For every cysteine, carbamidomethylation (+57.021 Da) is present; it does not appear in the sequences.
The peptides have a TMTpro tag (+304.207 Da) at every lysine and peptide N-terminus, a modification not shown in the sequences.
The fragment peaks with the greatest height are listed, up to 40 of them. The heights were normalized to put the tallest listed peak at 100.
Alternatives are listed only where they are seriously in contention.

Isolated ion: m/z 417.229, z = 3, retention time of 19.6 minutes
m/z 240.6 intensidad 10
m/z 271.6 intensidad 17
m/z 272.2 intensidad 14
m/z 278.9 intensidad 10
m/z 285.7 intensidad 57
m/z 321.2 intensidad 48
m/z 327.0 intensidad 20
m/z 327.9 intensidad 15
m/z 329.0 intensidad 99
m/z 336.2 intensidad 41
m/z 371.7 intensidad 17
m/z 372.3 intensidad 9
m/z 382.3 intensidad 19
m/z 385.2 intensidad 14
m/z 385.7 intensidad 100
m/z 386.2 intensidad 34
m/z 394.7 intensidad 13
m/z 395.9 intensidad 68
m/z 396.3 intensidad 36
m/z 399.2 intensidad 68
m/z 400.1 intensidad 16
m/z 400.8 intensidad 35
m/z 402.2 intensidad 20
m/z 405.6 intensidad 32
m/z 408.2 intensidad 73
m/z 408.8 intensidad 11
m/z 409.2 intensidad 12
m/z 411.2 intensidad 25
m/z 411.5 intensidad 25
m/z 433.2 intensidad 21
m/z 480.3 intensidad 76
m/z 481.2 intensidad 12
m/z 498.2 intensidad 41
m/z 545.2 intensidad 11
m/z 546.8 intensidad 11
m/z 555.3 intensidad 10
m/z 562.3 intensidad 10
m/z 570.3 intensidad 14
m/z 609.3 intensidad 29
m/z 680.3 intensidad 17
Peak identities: 240.6 [y4++], 285.7 [b2++], 321.2 [b3++], 385.7 [b4++], 411.5 [precursor-H2O+++], 433.2 [b1+], 480.3 [y4+], 481.2 [y4+ isotope], 570.3 [b2+], 609.3 [y5+], 680.3 [y6+]
Leading candidate: QHAEPHAR
Estimated probability: 99%
Mods: only the fixed ones | Calculated mass: 1248.6648 Da | Explained intensity: 34% | Bonds covered: 4 of 7 | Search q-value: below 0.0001 | Protein match: Uncharacterized protein (KY5_3378c, A0A291QA49) | Neutral mass: 1248.665 Da

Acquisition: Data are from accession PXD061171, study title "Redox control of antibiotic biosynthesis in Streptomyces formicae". Taxonomy: Streptomyces formicae. Recorded for this sample: material: whole-cell biomass; medium: SFM agar; time: 5 days growth. Digestion: trypsin. Spectra from Orbitrap Eclipse, fragmentation method CID. The fragment scans are low resolution (about ±0.5 m/z).